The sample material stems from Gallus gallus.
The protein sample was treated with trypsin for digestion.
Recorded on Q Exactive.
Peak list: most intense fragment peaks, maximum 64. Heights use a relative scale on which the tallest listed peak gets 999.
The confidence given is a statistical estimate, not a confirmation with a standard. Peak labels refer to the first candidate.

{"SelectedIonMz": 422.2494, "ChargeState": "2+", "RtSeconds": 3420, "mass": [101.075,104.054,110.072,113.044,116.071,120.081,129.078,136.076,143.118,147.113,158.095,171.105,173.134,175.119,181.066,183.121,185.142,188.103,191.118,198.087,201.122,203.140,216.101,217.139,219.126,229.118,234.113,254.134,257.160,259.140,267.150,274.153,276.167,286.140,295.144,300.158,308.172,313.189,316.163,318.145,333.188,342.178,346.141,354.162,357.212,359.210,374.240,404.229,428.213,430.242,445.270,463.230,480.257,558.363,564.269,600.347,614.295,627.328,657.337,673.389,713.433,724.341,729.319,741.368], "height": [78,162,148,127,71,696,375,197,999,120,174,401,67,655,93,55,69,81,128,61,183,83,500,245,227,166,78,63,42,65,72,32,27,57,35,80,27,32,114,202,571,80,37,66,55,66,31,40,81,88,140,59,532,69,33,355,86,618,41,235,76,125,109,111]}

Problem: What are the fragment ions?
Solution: 147.113 = y1, 374.240 = y3, 558.363 = y5, 673.389 = y6, 286.140 = b3, 357.212 = y3-NH3, 143.118 = a2

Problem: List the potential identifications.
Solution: GIDLAQVK
ID confidence: very strong, 98%
Further peaks fit a co-eluting peptide: TNFFGTR, charge 2, m/z 421.71; its peaks: 175.119 = y1, 276.167 = y2, 333.188 = y3, 480.257 = y4, 627.328 = y5, 741.368 = y6